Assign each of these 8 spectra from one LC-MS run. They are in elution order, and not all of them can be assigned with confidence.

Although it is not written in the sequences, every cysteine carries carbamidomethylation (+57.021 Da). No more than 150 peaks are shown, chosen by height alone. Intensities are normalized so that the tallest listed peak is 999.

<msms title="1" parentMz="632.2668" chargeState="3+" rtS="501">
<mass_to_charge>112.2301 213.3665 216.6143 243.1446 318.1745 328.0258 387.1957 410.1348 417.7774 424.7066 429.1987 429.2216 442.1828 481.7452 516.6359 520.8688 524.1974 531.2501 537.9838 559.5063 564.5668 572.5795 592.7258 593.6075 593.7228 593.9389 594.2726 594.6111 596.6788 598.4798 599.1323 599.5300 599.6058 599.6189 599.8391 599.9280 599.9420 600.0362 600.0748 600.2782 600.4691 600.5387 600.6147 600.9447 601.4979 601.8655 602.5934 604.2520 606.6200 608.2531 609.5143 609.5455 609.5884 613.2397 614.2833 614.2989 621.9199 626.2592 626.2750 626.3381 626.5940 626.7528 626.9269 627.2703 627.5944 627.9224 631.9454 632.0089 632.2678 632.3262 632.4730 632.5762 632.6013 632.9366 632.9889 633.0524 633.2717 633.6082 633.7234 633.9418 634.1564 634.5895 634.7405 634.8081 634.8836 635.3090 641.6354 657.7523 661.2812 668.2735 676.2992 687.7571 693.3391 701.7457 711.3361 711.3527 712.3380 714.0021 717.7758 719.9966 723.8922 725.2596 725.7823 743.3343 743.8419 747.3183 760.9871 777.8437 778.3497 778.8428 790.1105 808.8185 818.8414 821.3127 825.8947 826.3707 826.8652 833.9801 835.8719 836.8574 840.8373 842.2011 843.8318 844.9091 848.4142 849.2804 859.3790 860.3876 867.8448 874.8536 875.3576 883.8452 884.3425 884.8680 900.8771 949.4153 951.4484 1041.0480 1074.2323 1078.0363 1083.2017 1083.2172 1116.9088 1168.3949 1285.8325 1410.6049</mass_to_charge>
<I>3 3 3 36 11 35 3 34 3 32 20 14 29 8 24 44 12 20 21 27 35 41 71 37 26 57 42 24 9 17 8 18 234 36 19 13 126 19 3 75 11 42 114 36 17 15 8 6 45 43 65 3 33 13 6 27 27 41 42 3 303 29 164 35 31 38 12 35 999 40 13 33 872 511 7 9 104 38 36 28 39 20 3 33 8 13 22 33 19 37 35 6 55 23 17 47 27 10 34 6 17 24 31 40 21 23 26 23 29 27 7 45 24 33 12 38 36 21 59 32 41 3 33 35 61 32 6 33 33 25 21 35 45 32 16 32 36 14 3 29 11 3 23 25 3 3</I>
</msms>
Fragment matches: {"318.1745": "y3", "711.3527": "y6", "848.4142": "y7", "424.7066": "y7(2+)", "634.8081": "y11(2+)", "743.3343": "y13(2+)", "883.8452": "y15(2+)", "243.1446": "b2", "410.1348": "b3", "524.1974": "b9(2+)", "592.7258": "b10(2+)", "874.8536": "b15(2+)", "1410.6049": "y12-H2O", "777.8437": "y14-H3PO4(2+)", "949.4153": "b9-H3PO4", "676.2992": "b12-H3PO4(2+)", "808.8185": "b14-H2O(2+)", "599.6189": "parent-H3PO4(3+)", "626.2750": "parent-H2O(3+)", "626.5940": "parent-NH3(3+)", "632.2678": "parent(3+)", "626.9269": "parent-NH3(3+)+i", "635.3090": "y11(2+)+i", "743.8419": "y13(2+)+i", "778.3497": "y14-H3PO4(2+)+i", "875.3576": "b15(2+)+i", "884.3425": "y15(2+)+i"}
Proposed sequence: KNS[Phospho]GCGYSIHQHQGNK (75%) / KNSGCGYS[Phospho]IHQHQGNK (25%)
Protein's organism: Homo sapiens

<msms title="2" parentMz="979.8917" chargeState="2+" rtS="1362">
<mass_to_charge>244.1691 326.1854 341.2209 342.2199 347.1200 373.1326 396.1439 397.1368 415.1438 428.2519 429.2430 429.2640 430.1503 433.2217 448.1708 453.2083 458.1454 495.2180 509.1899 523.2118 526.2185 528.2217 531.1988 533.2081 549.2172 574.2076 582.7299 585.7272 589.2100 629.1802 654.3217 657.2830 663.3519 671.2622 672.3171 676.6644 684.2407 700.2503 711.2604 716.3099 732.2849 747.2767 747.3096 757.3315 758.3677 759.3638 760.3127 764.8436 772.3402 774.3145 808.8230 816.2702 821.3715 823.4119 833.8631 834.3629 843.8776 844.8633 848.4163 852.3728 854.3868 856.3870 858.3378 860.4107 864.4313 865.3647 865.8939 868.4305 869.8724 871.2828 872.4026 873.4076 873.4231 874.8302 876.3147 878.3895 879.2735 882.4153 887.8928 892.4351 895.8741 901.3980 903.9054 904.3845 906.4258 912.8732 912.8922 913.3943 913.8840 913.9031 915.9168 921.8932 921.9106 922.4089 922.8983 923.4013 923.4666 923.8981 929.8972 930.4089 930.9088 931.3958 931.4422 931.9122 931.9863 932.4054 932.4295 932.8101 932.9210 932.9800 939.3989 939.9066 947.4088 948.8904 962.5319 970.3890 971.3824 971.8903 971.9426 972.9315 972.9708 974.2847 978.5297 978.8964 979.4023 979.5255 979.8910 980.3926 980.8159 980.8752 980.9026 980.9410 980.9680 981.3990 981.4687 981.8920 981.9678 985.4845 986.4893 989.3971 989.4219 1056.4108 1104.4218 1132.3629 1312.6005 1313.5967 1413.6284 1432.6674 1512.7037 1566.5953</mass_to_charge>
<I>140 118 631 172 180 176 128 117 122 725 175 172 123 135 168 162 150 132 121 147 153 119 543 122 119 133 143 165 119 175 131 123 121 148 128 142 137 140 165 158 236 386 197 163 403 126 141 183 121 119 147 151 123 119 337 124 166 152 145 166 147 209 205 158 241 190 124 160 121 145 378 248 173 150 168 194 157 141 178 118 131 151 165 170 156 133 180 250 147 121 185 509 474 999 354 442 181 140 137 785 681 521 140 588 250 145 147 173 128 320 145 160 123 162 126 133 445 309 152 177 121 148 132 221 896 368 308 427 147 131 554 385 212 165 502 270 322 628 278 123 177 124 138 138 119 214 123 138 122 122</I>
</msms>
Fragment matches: {"244.1691": "y2", "341.2209": "y3", "428.2519": "y4", "758.3677": "y7", "872.4026": "y8", "985.4845": "y9", "629.1802": "b6", "974.2847": "b9", "654.3217": "y6-NH3", "854.3868": "y8-H2O", "1312.6005": "y12-H2O", "1313.5967": "y12-NH3", "657.2830": "y12-NH3(2+)", "1413.6284": "y13-H2O", "764.8436": "y14-H2O(2+)", "852.3728": "y16-NH3(2+)", "887.8928": "y17-NH3(2+)", "430.1503": "b5-H3PO4", "531.1988": "b6-H3PO4", "747.2767": "b8-H3PO4", "876.3147": "b9-H3PO4", "989.4219": "b10-H3PO4", "971.3824": "parent-NH3(2+)", "979.8910": "parent(2+)", "873.4076": "y8+i", "971.8903": "parent-NH3(2+)+i", "980.3926": "parent(2+)+i", "980.9026": "parent(2+)+2i", "981.3990": "parent(2+)+3i", "986.4893": "y9+i"}
Proposed sequence: S[Phospho]ASSDTSEELNSQDSPPK (45%) / SASSDT[Phospho]SEELNSQDSPPK (30%) / SASSDTS[Phospho]EELNSQDSPPK (15%) / SASS[Phospho]DTSEELNSQDSPPK (10%)
Protein's organism: Homo sapiens

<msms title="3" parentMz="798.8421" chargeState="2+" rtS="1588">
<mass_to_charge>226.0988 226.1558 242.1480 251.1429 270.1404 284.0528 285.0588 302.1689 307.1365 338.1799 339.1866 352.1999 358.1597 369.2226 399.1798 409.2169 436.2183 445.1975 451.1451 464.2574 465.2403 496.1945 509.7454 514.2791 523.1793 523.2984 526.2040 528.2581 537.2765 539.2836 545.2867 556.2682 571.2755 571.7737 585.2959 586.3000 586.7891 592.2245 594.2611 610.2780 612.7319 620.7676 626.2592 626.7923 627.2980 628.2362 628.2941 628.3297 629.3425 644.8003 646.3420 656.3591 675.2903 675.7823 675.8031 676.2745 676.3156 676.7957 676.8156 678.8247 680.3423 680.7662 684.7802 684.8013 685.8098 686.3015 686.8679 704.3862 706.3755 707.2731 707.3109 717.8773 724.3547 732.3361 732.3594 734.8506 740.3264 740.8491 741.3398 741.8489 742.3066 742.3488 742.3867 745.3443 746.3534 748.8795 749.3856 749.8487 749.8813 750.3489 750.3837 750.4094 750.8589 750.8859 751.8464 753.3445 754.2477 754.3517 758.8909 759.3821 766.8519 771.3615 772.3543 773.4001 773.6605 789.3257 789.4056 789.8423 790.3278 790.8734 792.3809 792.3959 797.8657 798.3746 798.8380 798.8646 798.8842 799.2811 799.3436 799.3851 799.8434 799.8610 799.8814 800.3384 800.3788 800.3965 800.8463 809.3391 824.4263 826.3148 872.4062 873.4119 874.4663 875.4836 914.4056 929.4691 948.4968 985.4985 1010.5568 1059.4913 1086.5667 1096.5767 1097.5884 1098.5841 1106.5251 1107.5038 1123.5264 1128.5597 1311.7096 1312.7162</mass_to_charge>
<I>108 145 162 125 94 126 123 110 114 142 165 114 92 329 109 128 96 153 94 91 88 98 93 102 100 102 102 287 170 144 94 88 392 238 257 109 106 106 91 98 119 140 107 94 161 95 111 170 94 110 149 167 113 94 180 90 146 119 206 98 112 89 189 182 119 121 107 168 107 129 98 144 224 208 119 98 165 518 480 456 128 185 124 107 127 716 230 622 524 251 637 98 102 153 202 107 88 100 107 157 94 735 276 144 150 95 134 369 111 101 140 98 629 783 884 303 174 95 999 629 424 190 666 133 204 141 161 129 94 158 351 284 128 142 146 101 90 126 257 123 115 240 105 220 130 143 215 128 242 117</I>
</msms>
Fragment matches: {"585.2959": "y5", "771.3615": "y7", "872.4062": "y8", "985.4985": "y9", "684.7802": "y12(2+)", "742.3066": "y13(2+)", "358.1597": "b3", "826.3148": "b7", "753.3445": "y7-H2O", "528.2581": "y10-NH3(2+)", "571.2755": "y11-H3PO4(2+)", "675.7823": "y12-H2O(2+)", "676.2745": "y12-NH3(2+)", "627.2980": "b6-H3PO4", "707.2731": "b6-H2O", "914.4056": "b9-H3PO4", "676.7957": "b13-H3PO4(2+)", "749.8487": "parent-H3PO4(2+)", "789.8423": "parent-H2O(2+)", "790.3278": "parent-NH3(2+)", "798.8380": "parent(2+)", "302.1689": "internal SLT", "571.7737": "y11-H3PO4(2+)+i", "586.3000": "y5+i", "750.3489": "parent-H3PO4(2+)+i", "754.3517": "y7-H2O+i", "873.4119": "y8+i"}
Proposed sequence: IDES[Phospho]SLTGESDHVK (65%) / IDESS[Phospho]LTGESDHVK (35%)

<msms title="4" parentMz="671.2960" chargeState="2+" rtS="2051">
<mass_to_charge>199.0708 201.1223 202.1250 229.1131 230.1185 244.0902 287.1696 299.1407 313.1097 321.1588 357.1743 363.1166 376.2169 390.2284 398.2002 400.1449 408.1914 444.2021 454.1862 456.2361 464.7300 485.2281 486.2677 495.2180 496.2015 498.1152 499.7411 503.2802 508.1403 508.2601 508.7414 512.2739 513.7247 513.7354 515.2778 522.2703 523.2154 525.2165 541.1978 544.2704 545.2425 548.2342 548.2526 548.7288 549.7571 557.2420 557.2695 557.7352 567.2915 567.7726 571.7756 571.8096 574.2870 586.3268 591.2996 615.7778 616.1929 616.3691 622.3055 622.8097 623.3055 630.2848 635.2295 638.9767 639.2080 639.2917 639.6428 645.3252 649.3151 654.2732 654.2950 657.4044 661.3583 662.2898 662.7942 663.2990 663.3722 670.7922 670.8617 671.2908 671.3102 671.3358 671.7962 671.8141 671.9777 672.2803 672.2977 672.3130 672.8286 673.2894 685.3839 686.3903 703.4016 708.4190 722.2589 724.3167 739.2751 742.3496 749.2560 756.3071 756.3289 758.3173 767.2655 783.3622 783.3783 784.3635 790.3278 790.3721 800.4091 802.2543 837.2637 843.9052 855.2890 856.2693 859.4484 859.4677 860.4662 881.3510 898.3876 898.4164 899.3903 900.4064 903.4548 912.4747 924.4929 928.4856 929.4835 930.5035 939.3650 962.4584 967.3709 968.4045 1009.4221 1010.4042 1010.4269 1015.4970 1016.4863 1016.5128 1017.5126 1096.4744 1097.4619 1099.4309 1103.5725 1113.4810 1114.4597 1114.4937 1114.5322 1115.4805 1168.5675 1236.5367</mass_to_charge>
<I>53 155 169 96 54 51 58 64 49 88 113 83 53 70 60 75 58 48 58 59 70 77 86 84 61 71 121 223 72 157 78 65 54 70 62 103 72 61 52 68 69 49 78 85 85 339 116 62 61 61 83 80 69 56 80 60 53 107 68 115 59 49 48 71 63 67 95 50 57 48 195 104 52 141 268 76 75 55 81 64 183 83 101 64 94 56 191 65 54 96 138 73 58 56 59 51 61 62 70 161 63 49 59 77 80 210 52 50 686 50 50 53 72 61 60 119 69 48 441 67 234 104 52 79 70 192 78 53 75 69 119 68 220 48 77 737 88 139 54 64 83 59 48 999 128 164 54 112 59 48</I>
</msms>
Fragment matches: {"503.2802": "y4", "616.3691": "y5", "783.3622": "y6", "898.3876": "y7", "513.7247": "y8(2+)", "1113.4810": "y9", "557.2420": "y9(2+)", "444.2021": "b4", "967.3709": "b8", "685.3839": "y6-H3PO4", "800.4091": "y7-H3PO4", "881.3510": "y7-NH3", "1009.4221": "y8-NH3", "1015.4970": "y9-H3PO4", "508.2601": "y9-H3PO4(2+)", "548.2342": "y9-H2O(2+)", "548.7288": "y9-NH3(2+)", "201.1223": "a2", "622.3055": "parent-H3PO4(2+)", "662.2898": "parent-H2O(2+)", "244.0902": "internal QD", "357.1743": "internal LQD", "686.3903": "y6-H3PO4+i", "899.3903": "y7+i", "1010.4269": "y8-NH3+i", "1114.4937": "y9+i"}
Proposed sequence: DISQDS[Phospho]LQDIK (99%)
Modifications: phosphorylation on S6
Molecular formula: C52H89N14O25P
Monoisotopic mass: 1340.5861 Da
Explained intensity: 37%
Protein's organism: Homo sapiens

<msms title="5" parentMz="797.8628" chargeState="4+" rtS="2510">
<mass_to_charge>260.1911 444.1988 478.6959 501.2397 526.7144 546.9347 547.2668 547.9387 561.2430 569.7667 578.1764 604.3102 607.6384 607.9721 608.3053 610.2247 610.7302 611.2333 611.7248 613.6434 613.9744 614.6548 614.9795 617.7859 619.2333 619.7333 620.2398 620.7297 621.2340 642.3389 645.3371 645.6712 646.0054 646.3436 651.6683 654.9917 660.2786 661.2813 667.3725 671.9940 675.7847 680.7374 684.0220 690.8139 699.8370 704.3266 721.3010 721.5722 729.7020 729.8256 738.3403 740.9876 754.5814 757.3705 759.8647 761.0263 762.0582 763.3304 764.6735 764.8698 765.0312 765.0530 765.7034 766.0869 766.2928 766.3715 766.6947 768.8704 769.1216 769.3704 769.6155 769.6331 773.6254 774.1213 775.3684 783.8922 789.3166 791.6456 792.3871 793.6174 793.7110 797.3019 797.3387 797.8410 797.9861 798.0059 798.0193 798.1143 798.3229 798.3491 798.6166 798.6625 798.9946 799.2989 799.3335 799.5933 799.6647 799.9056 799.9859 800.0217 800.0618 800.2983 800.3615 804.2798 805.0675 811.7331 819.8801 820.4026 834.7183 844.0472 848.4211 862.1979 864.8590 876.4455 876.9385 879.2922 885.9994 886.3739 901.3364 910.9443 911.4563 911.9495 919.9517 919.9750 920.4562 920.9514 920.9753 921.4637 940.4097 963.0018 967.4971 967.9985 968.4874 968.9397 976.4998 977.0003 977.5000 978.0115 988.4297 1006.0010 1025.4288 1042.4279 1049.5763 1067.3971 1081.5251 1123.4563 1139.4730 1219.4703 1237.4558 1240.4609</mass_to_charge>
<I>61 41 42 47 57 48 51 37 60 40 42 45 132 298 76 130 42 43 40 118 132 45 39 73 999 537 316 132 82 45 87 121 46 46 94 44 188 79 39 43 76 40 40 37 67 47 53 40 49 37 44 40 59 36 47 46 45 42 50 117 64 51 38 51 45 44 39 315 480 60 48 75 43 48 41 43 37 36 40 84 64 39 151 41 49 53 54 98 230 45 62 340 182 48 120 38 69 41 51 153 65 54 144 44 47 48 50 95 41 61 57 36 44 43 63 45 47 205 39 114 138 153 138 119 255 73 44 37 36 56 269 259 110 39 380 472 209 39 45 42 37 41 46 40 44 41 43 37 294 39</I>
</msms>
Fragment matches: {"660.2786": "y6", "789.3166": "y7", "886.3739": "y8", "1237.4558": "y11", "619.2333": "y11(2+)", "675.7847": "y12(2+)", "546.9347": "b15(3+)", "876.4455": "b16(2+)", "919.9517": "b17(2+)", "613.6434": "b17(3+)", "976.4998": "b18(2+)", "1042.4279": "y10-H3PO4", "1139.4730": "y11-H3PO4", "610.2247": "y11-H2O(2+)", "690.8139": "b13-NH3(2+)", "910.9443": "b17-H2O(2+)", "967.4971": "b18-H2O(2+)", "793.6174": "parent-NH3(4+)", "547.2668": "b15(3+)+i", "610.7302": "y11-H2O(2+)+i", "611.2333": "y11-H2O(2+)+2i", "613.9744": "b17(3+)+i", "619.7333": "y11(2+)+i", "620.2398": "y11(2+)+2i", "661.2813": "y6+i", "920.4562": "b17(2+)+i", "920.9514": "b17(2+)+2i", "967.9985": "b18-H2O(2+)+i", "977.0003": "b18(2+)+i", "977.5000": "b18(2+)+2i"}
Proposed sequence: LLHQHDGSGSLHDIQLSLPSS[Phospho]PEPEDGDK (75%) / LLHQHDGSGSLHDIQLSLPS[Phospho]SPEPEDGDK (10%)
Protein's organism: Homo sapiens

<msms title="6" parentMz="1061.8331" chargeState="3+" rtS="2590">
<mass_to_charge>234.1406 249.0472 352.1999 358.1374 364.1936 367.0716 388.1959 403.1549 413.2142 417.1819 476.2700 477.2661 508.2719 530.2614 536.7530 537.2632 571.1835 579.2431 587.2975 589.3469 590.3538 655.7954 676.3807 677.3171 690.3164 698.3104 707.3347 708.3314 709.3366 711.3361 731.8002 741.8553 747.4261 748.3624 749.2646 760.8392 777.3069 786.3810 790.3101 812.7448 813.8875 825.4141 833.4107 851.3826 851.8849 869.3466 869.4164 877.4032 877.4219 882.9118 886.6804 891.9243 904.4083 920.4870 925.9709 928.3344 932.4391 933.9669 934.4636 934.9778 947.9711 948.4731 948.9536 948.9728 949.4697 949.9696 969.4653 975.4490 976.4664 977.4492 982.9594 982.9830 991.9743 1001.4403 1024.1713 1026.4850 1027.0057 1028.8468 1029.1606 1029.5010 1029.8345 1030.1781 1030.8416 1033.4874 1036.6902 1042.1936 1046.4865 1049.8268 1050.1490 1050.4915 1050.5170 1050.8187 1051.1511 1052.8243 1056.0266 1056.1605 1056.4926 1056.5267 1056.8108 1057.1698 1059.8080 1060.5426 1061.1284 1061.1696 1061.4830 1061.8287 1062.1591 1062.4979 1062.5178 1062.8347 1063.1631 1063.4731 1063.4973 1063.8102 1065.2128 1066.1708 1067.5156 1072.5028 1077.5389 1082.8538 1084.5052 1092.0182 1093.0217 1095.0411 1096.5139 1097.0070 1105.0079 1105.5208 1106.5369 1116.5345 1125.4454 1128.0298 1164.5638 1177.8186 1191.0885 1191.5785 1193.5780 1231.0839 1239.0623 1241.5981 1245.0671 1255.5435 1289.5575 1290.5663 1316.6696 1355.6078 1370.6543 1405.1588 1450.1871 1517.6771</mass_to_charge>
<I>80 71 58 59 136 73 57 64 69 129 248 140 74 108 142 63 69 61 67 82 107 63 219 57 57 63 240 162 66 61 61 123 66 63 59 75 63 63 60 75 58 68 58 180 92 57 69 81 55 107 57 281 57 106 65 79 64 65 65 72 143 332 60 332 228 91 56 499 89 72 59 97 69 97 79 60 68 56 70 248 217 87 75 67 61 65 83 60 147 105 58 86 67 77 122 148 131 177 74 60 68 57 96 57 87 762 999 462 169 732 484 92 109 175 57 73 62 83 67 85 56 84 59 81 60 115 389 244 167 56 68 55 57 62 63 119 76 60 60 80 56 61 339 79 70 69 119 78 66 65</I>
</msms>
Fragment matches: {"234.1406": "y2", "476.2700": "y4", "589.3469": "y5", "676.3807": "y6", "747.4261": "y7", "1001.4403": "y9", "1289.5575": "y12", "851.3826": "y16(2+)", "1105.0079": "y21(2+)", "1239.0623": "y24(2+)", "579.2431": "b5", "707.3347": "b6", "975.4490": "b9", "1072.5028": "b10", "536.7530": "b10(2+)", "741.8553": "b14(2+)", "947.9711": "b18(2+)", "1092.0182": "b21(2+)", "1191.5785": "y12-H3PO4", "1056.0266": "y21-H3PO4(2+)", "1096.5139": "y21-NH3(2+)", "690.3164": "b6-NH3", "786.3810": "b7-H2O", "825.4141": "b16-H2O(2+)", "882.9118": "b17-NH3(2+)", "982.9594": "b19-NH3(2+)", "1026.4850": "b20-NH3(2+)", "1029.1606": "parent-H3PO4(3+)", "1056.1605": "parent-NH3(3+)", "1061.8287": "parent(3+)", "413.2142": "internal IGQN", "508.2719": "internal PPAEI", "708.3314": "b6+i", "709.3366": "b6+2i", "851.8849": "y16(2+)+i", "1029.5010": "parent-H3PO4(3+)+i", "1029.8345": "parent-H3PO4(3+)+2i", "1030.1781": "parent-H3PO4(3+)+3i", "1056.4926": "parent-NH3(3+)+i", "1056.5267": "y21-H3PO4(2+)+i", "1062.1591": "parent(3+)+i", "1062.4979": "parent(3+)+2i", "1062.8347": "parent(3+)+3i", "1097.0070": "y21-NH3(2+)+i", "1290.5663": "y12+i"}
Proposed sequence: TGQEYKPGNPPAEIGQNISSNS[Phospho]SASILESK (60%) / TGQEYKPGNPPAEIGQNISSNSS[Phospho]ASILESK (15%) / TGQEYKPGNPPAEIGQNISS[Phospho]NSSASILESK (10%) / TGQEYKPGNPPAEIGQNIS[Phospho]SNSSASILESK (5%)
Protein's organism: Homo sapiens

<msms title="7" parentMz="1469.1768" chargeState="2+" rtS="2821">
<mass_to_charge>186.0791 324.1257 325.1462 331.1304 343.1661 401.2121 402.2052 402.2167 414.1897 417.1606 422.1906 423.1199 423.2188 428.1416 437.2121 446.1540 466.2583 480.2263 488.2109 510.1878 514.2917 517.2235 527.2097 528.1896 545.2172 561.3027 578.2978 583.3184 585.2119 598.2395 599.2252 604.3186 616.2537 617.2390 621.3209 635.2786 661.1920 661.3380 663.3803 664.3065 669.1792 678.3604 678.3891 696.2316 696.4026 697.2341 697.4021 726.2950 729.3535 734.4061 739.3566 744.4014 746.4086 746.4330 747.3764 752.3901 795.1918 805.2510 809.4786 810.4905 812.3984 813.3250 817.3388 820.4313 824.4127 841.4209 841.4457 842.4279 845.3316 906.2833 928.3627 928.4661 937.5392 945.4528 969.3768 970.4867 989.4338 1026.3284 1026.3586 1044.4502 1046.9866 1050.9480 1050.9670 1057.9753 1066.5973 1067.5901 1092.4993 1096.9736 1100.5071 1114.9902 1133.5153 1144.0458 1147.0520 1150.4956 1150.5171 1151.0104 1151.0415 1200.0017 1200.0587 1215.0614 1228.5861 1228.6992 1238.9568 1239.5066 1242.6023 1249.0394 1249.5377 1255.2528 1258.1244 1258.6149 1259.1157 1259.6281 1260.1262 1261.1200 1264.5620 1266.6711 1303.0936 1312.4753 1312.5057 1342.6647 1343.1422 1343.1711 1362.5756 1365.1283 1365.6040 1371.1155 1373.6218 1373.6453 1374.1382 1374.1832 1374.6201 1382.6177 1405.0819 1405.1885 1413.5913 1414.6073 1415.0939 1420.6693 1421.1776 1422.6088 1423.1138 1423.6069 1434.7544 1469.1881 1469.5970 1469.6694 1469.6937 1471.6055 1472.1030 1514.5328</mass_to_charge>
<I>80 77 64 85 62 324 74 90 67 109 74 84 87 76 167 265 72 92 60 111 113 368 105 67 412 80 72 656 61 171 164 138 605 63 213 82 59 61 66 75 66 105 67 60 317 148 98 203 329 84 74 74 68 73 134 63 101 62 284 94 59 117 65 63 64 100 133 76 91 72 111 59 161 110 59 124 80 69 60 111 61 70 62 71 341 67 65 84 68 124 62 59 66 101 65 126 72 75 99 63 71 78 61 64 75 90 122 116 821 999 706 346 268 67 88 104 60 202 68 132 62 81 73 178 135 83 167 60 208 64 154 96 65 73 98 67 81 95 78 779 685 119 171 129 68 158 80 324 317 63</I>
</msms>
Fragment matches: {"401.2121": "y3", "514.2917": "y4", "744.4014": "y6", "841.4457": "y7", "970.4867": "y8", "1258.1244": "y24(2+)", "423.1199": "b4", "617.2390": "b6", "845.3316": "b8", "824.4127": "y7-NH3", "325.1462": "b4-H3PO4", "599.2252": "b6-H2O", "747.3764": "b8-H3PO4", "945.4528": "b10-H3PO4", "402.2167": "y3+i"}
Proposed sequence: S[Phospho]SPAPPDLPTPGSAAGVQQEEPETIPER (85%) / SS[Phospho]PAPPDLPTPGSAAGVQQEEPETIPER (5%)
Modifications: phosphorylation on S1
Molecular formula: C122H194N33O49P
Monoisotopic mass: 2936.3441 Da
Explained intensity: 12%
Protein's organism: Homo sapiens

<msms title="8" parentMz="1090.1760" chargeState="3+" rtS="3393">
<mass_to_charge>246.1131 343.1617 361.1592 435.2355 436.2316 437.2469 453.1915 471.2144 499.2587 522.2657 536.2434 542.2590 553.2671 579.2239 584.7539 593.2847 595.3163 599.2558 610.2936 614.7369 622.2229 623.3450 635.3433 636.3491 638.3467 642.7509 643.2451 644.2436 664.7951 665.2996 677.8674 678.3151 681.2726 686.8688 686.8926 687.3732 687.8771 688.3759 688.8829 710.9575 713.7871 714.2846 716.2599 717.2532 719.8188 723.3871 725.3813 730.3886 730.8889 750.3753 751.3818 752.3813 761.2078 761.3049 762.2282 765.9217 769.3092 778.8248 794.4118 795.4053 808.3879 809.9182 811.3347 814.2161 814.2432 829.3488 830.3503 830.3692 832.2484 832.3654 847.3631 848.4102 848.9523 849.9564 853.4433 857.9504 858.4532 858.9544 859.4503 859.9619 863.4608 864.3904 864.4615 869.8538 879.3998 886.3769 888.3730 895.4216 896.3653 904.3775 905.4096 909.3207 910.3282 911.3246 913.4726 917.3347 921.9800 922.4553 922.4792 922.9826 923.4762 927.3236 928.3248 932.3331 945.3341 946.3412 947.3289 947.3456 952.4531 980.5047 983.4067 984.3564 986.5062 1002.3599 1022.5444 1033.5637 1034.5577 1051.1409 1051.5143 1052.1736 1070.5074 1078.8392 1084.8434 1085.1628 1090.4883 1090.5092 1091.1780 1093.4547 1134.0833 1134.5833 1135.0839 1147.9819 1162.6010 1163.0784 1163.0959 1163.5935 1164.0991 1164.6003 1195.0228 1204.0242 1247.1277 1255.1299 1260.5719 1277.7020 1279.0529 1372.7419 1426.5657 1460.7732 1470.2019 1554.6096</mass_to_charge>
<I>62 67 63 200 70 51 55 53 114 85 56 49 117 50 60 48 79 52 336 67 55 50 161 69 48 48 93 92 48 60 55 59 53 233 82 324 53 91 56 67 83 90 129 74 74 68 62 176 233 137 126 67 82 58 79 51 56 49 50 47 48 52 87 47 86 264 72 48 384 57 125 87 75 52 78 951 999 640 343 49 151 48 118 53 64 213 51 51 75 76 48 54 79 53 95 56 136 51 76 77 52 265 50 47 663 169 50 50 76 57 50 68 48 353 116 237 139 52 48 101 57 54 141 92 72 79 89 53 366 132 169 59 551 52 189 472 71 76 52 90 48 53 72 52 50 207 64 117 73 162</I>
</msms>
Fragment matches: {"435.2355": "y3", "522.2657": "y4", "635.3433": "y5", "750.3753": "y6", "863.4608": "y7", "1033.5637": "y9", "1162.6010": "y10", "638.3467": "y11(2+)", "1372.7419": "y12", "686.8688": "y12(2+)", "730.3886": "y13(2+)", "765.9217": "y14(2+)", "857.9504": "y16(2+)", "921.9800": "y17(2+)", "1134.0833": "y23(2+)", "761.2078": "b7", "832.2484": "b8", "945.3341": "b9", "1002.3599": "b10", "1426.5657": "b16", "1554.6096": "b17", "677.8674": "y12-H2O(2+)", "848.9523": "y16-H2O(2+)", "913.4726": "y17-NH3(2+)", "814.2432": "b8-H2O", "847.3631": "b9-H3PO4", "927.3236": "b9-H2O", "904.3775": "b10-H3PO4", "984.3564": "b10-H2O", "917.3347": "a9", "343.1617": "internal PSAS", "636.3491": "y5+i", "687.3732": "y12(2+)+i", "687.8771": "y12(2+)+2i", "730.8889": "y13(2+)+i", "751.3818": "y6+i", "752.3813": "y6+2i", "858.4532": "y16(2+)+i", "858.9544": "y16(2+)+2i", "859.4503": "y16(2+)+3i", "864.4615": "y7+i", "922.4792": "y17(2+)+i", "922.9826": "y17(2+)+2i", "923.4762": "y17(2+)+3i", "928.3248": "b9-H2O+i", "946.3412": "b9+i", "947.3456": "b9+2i", "1134.5833": "y23(2+)+i", "1135.0839": "y23(2+)+2i"}
Proposed sequence: TTCS[Phospho]SGSALGPGAGAAQPSASPLEGLLDLSYPR (35%) / TTCSS[Phospho]GSALGPGAGAAQPSASPLEGLLDLSYPR (20%) / T[Phospho]TCSSGSALGPGAGAAQPSASPLEGLLDLSYPR (20%) / TT[Phospho]CSSGSALGPGAGAAQPSASPLEGLLDLSYPR (15%)
Protein's organism: Homo sapiens

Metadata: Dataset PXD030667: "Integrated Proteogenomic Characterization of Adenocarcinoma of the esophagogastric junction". Sample species: Homo sapiens. Digestion protease: trypsin. MS used: autoflex.